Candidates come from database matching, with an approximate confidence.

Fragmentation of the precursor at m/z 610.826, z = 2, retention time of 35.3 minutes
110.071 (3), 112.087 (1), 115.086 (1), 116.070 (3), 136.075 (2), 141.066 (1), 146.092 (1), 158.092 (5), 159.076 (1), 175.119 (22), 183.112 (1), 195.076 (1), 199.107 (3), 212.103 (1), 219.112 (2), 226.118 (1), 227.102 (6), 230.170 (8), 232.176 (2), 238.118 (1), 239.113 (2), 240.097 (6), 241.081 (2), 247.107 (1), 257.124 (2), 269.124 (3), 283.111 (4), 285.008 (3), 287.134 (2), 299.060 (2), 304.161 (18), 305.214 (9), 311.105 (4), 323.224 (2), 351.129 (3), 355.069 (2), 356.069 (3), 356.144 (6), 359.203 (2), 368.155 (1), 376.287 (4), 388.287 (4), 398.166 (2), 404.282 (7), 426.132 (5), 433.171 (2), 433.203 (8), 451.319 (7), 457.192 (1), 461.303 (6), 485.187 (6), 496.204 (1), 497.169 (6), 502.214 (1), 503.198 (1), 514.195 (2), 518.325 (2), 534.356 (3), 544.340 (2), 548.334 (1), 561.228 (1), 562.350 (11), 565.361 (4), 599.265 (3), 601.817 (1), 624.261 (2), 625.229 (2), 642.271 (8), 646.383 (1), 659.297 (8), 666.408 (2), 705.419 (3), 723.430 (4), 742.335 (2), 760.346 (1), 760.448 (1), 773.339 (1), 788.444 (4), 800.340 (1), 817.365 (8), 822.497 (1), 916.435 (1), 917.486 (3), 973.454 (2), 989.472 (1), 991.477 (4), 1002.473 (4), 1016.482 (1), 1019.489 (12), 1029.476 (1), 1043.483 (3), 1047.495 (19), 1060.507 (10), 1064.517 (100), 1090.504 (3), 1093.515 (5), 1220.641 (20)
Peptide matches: {"(tmtpro)-VGTPEEER": 0.99}
Calculated monoisotopic mass: 1219.6369 Da
Protein match: ATP synthase subunit C lysine N-methyltransferase (Atpsckmt, Q9D1Z3)
Residues: 4-11
Taxon: Mus musculus
What each peak is: 175.12 (y1 +R) | 304.16 (y2 +E) | 433.20 (y3 +E) | 659.30 (y5 +PE) | 760.35 (y6 +T) | 817.37 (y7 +G) | 404.28 (b1 +(tmtpro)-V) | 461.30 (b2 +G) | 562.35 (b3 +T) | 788.44 (b5 +PE) | 917.49 (b6 +E) | 158.09 (y1-NH3) | 287.13 (y2-NH3) | 642.27 (y5-NH3) | 742.34 (y6-H2O) | 800.34 (y7-NH3) | 544.34 (b3-H2O) | 376.29 (a1) | 534.36 (a3) | 760.45 (a5) | 601.82 (p-H2O++) | 1220.64 (p) | 356.14 (PEE internal) | 457.19 (TPEE internal) | 485.19 (PEEE internal) | 112.09 (immonium R-NH3) | 305.21 (cleaved tag)

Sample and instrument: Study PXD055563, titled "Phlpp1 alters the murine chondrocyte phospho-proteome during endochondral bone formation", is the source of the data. Taxonomy: Mus musculus. Experimental condition: material: chondrocytes; extract: total protein (unenriched); fraction: 11. Digestion of the proteins employed trypsin. The instrument used was Orbitrap Fusion Lumos.